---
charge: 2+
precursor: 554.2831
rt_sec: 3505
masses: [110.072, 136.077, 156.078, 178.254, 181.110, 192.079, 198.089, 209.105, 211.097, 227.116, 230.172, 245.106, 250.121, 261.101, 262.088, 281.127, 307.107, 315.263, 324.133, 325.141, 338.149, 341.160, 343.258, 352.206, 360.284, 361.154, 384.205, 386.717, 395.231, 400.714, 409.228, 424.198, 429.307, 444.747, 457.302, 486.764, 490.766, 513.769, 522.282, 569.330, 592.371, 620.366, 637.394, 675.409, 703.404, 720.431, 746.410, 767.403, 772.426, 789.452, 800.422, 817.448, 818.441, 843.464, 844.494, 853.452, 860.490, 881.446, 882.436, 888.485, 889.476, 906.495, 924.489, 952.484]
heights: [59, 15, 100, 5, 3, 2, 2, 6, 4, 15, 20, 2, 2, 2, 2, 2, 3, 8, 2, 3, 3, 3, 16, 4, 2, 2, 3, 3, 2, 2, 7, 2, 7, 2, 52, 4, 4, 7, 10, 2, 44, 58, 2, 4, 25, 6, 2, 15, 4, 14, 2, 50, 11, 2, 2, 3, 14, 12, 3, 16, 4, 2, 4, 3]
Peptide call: [TMT6plex]-LNYM[Oxidation]NAH
Confidence: very high
Modifications: a TMT 6/10/11-plex tag on the N-terminus and oxidation on M4; Monoisotopic mass: 1106.5382 Da; Precursor mass error: +12.2 ppm; Explained intensity: 79%; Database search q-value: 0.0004; Protein: Glutamate--tRNA ligase (gltX, Q250Q8); Location: 316-322; Neutral mass: 1106.552 Da; Order not fixed by the main ion series: none
Peak labels: 156.078 is y1, 110.072 is imm H, 620.366 is b3, 457.302 is b2, 817.448 is b5-CH4SO, 592.371 is a3, 703.404 is b4-CH4SO, 230.172 is whole tag, 888.485 is b6-CH4SO, 343.258 is b1, 227.116 is y2, 767.403 is b4, 136.077 is imm Y, 881.446 is b5, 522.282 is p-CH4SO 2+, 315.263 is a1, 429.307 is a2, 209.105 is y2-H2O, 924.489 is a6, 341.160 is y3, 952.484 is b6, 853.452 is a5, 424.198 is y4-CH4SO, 262.088 is M[Oxidation]N internal, 324.133 is y3-NH3

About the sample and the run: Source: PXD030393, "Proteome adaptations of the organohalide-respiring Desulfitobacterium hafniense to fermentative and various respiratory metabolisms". The material is from Desulfitobacterium hafniense DCB-2. Recorded for this sample: strain: DCB-2; material: cells; extract: OFF-Gel peptide fraction; fraction: 10. Cleaved with trypsin. Fragmentation was carried out by HCD, with Orbitrap Fusion Lumos as the instrument.